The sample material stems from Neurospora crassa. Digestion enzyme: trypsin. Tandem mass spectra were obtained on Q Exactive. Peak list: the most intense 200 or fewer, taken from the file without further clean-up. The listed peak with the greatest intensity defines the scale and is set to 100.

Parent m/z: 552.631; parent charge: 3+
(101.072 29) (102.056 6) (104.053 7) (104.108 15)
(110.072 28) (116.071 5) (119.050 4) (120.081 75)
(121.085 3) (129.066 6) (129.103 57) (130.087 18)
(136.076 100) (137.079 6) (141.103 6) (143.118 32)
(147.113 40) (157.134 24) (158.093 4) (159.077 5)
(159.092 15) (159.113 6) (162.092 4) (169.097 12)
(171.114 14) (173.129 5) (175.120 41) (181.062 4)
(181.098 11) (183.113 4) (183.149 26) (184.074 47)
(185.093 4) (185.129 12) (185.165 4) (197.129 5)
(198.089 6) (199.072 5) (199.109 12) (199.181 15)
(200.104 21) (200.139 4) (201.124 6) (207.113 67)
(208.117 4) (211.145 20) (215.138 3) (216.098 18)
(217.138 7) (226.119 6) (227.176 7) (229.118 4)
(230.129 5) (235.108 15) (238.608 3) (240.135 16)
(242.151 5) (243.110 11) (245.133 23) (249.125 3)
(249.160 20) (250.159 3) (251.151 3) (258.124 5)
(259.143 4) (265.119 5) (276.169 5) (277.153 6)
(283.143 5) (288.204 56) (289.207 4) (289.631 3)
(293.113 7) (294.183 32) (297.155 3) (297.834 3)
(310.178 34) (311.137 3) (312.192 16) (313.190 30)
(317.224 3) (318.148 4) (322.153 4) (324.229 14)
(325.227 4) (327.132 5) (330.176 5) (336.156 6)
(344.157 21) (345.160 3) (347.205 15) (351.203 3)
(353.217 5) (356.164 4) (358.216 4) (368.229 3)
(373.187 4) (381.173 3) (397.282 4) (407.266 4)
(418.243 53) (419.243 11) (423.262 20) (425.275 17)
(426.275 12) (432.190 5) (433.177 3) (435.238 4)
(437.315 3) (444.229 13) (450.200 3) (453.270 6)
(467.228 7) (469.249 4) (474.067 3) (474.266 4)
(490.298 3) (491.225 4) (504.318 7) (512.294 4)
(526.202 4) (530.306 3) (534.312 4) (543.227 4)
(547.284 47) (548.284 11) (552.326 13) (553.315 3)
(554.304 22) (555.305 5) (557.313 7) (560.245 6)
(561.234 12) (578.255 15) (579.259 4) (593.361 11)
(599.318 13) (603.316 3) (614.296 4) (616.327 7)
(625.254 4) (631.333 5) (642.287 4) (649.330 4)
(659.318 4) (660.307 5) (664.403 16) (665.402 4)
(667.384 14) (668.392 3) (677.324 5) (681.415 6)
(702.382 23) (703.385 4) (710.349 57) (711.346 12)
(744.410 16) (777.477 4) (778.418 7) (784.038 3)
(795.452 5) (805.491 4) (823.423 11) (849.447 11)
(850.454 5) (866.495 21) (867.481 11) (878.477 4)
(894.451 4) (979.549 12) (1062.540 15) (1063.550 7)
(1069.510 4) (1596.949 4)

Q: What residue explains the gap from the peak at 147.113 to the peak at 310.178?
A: The spacing comes out at 163.065. That corresponds to tyrosine (Y), residue mass 163.063.

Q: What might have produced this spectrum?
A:
#1 SFTNQVLAQIMLYK | very strong, 99%

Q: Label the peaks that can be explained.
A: 147.113 = y1; 310.178 = y2; 423.262 = y3; 554.304 = y4; 667.384 = y5; 795.452 = y6; 866.495 = y7; 979.549 = y8; 235.108 = b2; 336.156 = b3; 450.200 = b4; 578.255 = b5; 677.324 = b6; 129.103 = y1-H2O; 130.087 = y1-NH3; 778.418 = y6-NH3; 849.447 = y7-NH3; 702.382 = y12-H2O 2+; 318.148 = b3-H2O; 432.190 = b4-H2O; 433.177 = b4-NH3; 560.245 = b5-H2O; 561.234 = b5-NH3; 659.318 = b6-H2O; 660.307 = b6-NH3; 207.113 = a2; 649.330 = a6; 313.190 = int(LAQ); 344.157 = int(TNQ); 358.216 = int(IML); 426.275 = int(LAQI); 444.229 = int(AQIM); 491.225 = int(FTNQ); 101.072 = Imm-Q; 104.053 = Imm-M; 120.081 = Imm-F; 136.076 = Imm-Y; 121.085 = Imm-F 13C; 137.079 = Imm-Y 13C; 208.117 = a2 13C; 345.160 = int(TNQ) 13C; 555.305 = y4 13C; 579.259 = b5 13C; 668.392 = y5 13C; 850.454 = y7-NH3 13C

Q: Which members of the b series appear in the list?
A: b2, b3, b4, b5 and b6.

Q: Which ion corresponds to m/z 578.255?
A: It is b5 at m/z 578.255: the first 5 residues (SFTNQ), charge 1+.

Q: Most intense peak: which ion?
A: The ion Imm-Y gives the peak at m/z 136.076; it corresponds to the immonium ion of tyrosine.